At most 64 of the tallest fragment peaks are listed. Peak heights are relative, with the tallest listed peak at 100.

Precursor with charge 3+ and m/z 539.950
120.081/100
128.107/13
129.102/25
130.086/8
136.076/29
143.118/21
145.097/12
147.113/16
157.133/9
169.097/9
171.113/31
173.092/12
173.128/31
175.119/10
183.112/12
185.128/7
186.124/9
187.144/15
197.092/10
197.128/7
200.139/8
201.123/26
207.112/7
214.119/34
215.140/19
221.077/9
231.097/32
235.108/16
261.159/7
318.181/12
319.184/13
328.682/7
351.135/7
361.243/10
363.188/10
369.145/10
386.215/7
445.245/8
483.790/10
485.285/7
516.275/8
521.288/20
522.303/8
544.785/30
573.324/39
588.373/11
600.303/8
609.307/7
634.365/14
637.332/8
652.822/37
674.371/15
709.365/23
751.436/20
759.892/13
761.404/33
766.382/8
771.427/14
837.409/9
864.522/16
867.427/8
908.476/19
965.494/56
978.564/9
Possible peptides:
1. VTLSEGPYHIAQFR, 0.99
Modified residues: none
Formula: C74H112N20O21
Share of listed intensity explained: 36%
Organism: Psylliodes chrysocephalus
Observed mass: 1616.828 Da
Order not shown by the fragments: P7-Y8, A11-F13
Peaks accounted for: {"F immonium": 120.081, "Y immonium": 136.076, "a2": 173.128, "y1": 175.119, "b2-18": 183.112, "b2": 201.123, "y6^2": 386.215, "y8^2": 516.275, "y4": 521.288, "y9^2": 544.785, "y10-18^2": 600.303, "y10^2": 609.307, "y5": 634.365, "y11^2": 652.822, "y12^2": 709.365, "y13^2": 759.892, "y6": 771.427}
Looks chimeric with: VNLYQVTLK (2+, m/z 539.32): y1 147.113, b2 214.119, y3 361.243, y5 588.373, y6 751.436, y7 864.522, y8 978.564

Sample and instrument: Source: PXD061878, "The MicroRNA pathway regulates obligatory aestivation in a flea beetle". Source species: Psylliodes chrysocephalus. Experimental condition: material: whole body, adult females (pool of 4). Protease: trypsin. Data were collected with HCD fragmentation on Q Exactive.